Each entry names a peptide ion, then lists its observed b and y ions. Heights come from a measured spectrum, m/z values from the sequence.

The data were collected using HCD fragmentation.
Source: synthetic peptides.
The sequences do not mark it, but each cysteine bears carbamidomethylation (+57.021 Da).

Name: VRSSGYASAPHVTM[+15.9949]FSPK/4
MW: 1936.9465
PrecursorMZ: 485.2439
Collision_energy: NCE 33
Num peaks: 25
147.11 13 y1
244.13 2 b5^2+
244.17 38 y2
256.18 3 b2
331.20 6 y3
430.24 5 b4
440.22 2 b9^2+
478.27 3 y4
481.74 25 y8^2+
487.26 100 b5
530.27 89 y9^2+
557.28 3 b11^2+
565.79 11 y10^2+
609.30 33 y11^2+
625.30 3 y5
644.82 21 y12^2+
650.33 71 b6
721.36 10 b7
726.35 19 y6
726.35 19 y13^2+
798.38 2 y15^2+
808.39 2 b8
825.42 19 y7
962.48 7 y8
1059.53 6 y9

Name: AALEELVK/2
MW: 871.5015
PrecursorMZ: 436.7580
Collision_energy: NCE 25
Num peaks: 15
143.08 41 b2
147.11 8 y1
246.18 5 y2
256.17 6 b3
359.27 3 y3
365.72 34 y6^2+
385.21 1 b4
401.24 6 y7^2+
488.31 15 y4
514.25 1 b5
617.35 48 y5
627.33 2 b6
726.40 1 b7
730.43 100 y6
801.47 20 y7

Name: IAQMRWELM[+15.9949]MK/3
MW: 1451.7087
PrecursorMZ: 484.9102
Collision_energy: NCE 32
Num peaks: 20
147.11 43 y1
185.13 37 b2
278.15 3 y2
313.19 5 b3
425.19 16 y3
444.23 4 b4
458.23 7 b7^2+
505.25 4 y7^2+
538.27 15 y4
570.77 21 y8^2+
588.29 2 b9^2+
600.33 2 b5
634.80 48 y9^2+
653.81 2 b10^2+
667.32 2 y5
670.32 100 y10^2+
853.39 2 y6
915.45 31 b7
1009.50 1 y7
1140.54 3 y8

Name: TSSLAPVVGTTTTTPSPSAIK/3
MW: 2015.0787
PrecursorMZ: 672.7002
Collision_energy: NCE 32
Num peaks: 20
147.11 21 y1
189.09 61 b2
260.20 12 y2
276.12 18 b3
331.23 5 y3
350.21 15 y7^2+
389.20 9 b4
418.27 3 y4
460.24 16 b5
515.32 28 y5
557.29 4 b6
602.35 10 y6
656.36 7 b7
699.40 100 y7
778.93 7 y16^2+
800.45 24 y8
901.50 26 y9
1002.55 9 y10
1103.59 5 y11
1261.66 10 y13

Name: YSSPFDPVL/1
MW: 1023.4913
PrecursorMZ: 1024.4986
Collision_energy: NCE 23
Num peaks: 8
328.22 36 y3
443.25 15 y4
582.26 4 b5
687.37 72 y6
697.28 100 b6
774.40 37 y7
794.34 2 b7
893.40 57 b8

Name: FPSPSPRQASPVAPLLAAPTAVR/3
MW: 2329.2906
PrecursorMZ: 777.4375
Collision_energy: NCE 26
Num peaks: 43
175.12 3 y1
245.13 8 b2
272.17 3 y5^2+
307.68 1 y6^2+
332.16 11 b3
345.22 1 y3
399.75 2 y8^2+
446.27 1 y4
484.75 1 b9^2+
504.81 89 y10^2+
516.25 2 b5
528.27 12 b10^2+
540.33 24 y11^2+
543.32 66 y5
576.79 8 b11^2+
614.36 56 y6
626.33 42 b12^2+
638.39 8 y13^2+
661.85 92 b13^2+
685.40 100 y7
710.37 21 b14^2+
766.91 48 b15^2+
798.48 60 y8
823.46 31 b16^2+
858.98 20 b17^2+
894.49 10 b18^2+
897.46 1 b8
908.03 2 y18^2+
911.57 16 y9
951.55 1 y19^2+
968.49 3 b9
993.54 1 b20^2+
1000.08 14 y20^2+
1008.62 91 y10
1043.59 16 y21^2+
1055.53 15 b10
1079.66 15 y11
1092.12 2 y22^2+
1178.73 2 y12
1251.65 19 b12
1275.78 3 y13
1322.69 57 b13
1532.82 2 b15

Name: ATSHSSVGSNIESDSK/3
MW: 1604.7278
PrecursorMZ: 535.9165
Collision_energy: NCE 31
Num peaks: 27
147.11 11 y1
173.09 6 b2
234.14 30 y2
335.66 2 b7^2+
339.67 6 y6^2+
349.17 7 y3
364.17 3 b8^2+
396.69 3 y7^2+
397.18 4 b4
407.69 3 b9^2+
436.20 47 y4
440.21 2 y8^2+
464.71 12 b10^2+
484.22 7 b5
518.25 3 y10^2+
521.25 10 b11^2+
565.25 100 y5
571.25 15 b6
670.32 16 b7
678.33 32 y6
717.33 3 y14^2+
727.34 19 b8
792.37 14 y7
814.37 13 b9
879.41 5 y8
928.41 35 b10
936.43 6 y9

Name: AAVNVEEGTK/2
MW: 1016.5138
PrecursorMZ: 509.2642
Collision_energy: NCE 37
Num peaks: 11
143.08 45 b2
147.11 32 y1
242.15 16 b3
248.16 11 y2
305.18 43 y3
356.19 6 b4
434.22 44 y4
563.27 70 y5
662.34 65 y6
776.38 100 y7
875.45 32 y8

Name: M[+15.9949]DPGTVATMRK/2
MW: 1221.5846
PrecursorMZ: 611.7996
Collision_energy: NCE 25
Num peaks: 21
147.11 2 y1
263.07 19 b2
303.21 1 y2
360.12 2 b3
417.14 1 b4
432.24 1 y8^2+
434.25 1 y3
480.77 100 y9^2+
518.19 2 b5
535.30 3 y4
538.28 1 y10^2+
538.75 1 b10^2+
606.34 10 y5
617.26 2 b6
688.30 1 b7
705.41 5 y6
806.46 2 y7
863.48 3 y8
960.53 25 y9
1075.56 1 y10
1076.49 1 b10

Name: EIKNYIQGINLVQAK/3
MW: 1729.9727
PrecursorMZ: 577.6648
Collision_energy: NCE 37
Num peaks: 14
147.11 20 y1
218.15 40 y2
243.14 3 b4^2+
346.21 62 y3
445.28 71 y4
485.27 6 b4
558.36 40 y5
648.34 47 b5
672.40 100 y6
761.42 10 b6
785.49 11 y7
842.51 54 y8
946.50 6 b8
970.57 14 y9

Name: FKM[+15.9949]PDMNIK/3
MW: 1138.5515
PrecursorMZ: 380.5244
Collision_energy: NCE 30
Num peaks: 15
147.11 96 y1
212.11 13 b3^2+
260.20 35 y2
276.17 53 b2
318.15 21 b5^2+
359.18 24 y6^2+
374.24 31 y3
423.21 30 b3
432.70 5 y7^2+
496.75 66 y8^2+
505.28 76 y4
620.31 26 y5
635.29 13 b5
717.36 100 y6
864.40 13 y7

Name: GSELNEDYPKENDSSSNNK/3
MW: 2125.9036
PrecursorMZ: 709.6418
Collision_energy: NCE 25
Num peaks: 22
145.06 11 b2
147.11 4 y1
274.10 31 b3
387.19 11 b4
462.23 4 y4
501.23 4 b5
549.26 6 y5
561.75 4 y10^2+
610.28 47 y11^2+
631.78 4 b11^2+
636.29 9 y6
691.81 29 y12^2+
749.33 45 y13^2+
751.32 6 y7
813.85 35 y14^2+
865.36 4 y8
870.87 100 y15^2+
908.36 5 b8
927.41 57 y16^2+
991.93 20 y17^2+
994.41 6 y9
1219.55 7 y11